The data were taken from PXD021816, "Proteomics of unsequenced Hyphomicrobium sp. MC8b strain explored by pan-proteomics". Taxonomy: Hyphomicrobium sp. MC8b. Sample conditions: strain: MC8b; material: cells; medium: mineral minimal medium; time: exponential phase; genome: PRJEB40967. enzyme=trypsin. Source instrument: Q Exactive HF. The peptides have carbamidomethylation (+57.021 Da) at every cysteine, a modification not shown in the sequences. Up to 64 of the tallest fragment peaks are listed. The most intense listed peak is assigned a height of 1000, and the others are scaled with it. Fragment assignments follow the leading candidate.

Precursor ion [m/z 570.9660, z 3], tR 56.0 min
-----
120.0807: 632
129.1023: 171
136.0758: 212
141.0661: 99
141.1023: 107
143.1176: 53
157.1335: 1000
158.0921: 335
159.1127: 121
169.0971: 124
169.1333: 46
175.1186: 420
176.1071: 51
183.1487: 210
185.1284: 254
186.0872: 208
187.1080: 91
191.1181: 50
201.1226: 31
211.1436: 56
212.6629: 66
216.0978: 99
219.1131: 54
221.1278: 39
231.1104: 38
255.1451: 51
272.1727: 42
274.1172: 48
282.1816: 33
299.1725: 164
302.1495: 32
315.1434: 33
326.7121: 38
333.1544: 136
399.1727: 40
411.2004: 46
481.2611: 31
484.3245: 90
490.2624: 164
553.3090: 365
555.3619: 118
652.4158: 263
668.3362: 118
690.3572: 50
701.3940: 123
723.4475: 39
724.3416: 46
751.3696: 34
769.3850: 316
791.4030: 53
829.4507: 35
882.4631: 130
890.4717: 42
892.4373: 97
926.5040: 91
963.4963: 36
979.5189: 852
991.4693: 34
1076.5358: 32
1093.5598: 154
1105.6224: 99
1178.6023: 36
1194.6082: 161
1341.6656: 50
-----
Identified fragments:
m/z 175.1186: y1
m/z 553.3090: y4
m/z 668.3362: y5
m/z 769.3850: y6
m/z 882.4631: y7
m/z 979.5189: y8
m/z 490.2624: y8^2
m/z 1093.5598: y9
m/z 1194.6082: y10
m/z 1341.6656: y11
m/z 185.1284: b2
m/z 299.1725: b3
m/z 158.0921: y1-NH3
m/z 751.3696: y6-H2O
m/z 481.2611: y8-H2O^2
m/z 1076.5358: y9-NH3
m/z 157.1335: a2
m/z 183.1487: PL-CO internal
m/z 186.0872: NA internal
m/z 191.1181: AF-CO internal
m/z 211.1436: PL internal
m/z 216.0978: TN internal
m/z 219.1131: AF internal
m/z 333.1544: NAF internal
m/z 120.0807: imm. F
m/z 136.0758: imm. Y
Peptide: AINAFTNPLTN(+0.98)SYKR
Estimated confidence: 0.99
Other possibilities: none close
Elemental formula: C76H119N21O24; Backbone bonds with an ion: 11 of 14; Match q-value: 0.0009; Observed mass: 1709.876 Da